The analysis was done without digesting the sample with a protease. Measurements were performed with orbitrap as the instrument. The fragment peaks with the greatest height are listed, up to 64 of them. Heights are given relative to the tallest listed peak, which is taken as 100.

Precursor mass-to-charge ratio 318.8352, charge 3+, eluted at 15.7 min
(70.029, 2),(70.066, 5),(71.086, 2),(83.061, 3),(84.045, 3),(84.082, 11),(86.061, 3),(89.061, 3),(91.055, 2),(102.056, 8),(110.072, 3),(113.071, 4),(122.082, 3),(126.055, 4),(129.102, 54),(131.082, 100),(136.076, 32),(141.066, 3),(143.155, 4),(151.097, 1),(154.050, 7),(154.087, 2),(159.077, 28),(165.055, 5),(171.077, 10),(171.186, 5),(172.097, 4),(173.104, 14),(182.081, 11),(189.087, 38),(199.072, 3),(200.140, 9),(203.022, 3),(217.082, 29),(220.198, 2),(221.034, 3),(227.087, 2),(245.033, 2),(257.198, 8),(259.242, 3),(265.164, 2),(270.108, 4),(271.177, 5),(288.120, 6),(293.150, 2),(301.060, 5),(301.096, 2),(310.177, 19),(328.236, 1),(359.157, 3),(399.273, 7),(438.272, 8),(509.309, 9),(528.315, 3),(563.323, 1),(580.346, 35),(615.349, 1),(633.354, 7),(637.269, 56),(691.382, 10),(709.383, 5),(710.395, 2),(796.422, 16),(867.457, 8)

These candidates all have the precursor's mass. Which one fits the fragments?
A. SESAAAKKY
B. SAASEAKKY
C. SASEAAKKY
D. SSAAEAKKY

C, namely SASEAAKKY. Matching the b and y ions to the spectrum gives 7 for A, 7 for B, 9 for C and 6 for D.

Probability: 99%
Fragment annotation: y1 +Y 182.081, y2 +K 310.177, y3 +K 438.272, y4 +A 509.309, y5 +A 580.346, y6 +E 709.383, y7 +S 796.422, y8 +A 867.457, b2 +SA 159.077, y2-NH3 293.150, y5-NH3 563.323, y6-H2O 691.382, b2-H2O 141.066, a2 131.082, int(SE-CO) 189.087, int(SE-H2O) 199.072, int(AK) 200.140, int(SE) 217.082, int(KK) 257.198, int(ASE-H2O) 270.108, int(AAK) 271.177, int(ASE) 288.120, int(AKK) 328.236, int(ASEA) 359.157, int(AAKK) 399.273, E-H2O immonium 84.045, K-NH3 immonium 84.082, E immonium 102.056, Y immonium 136.076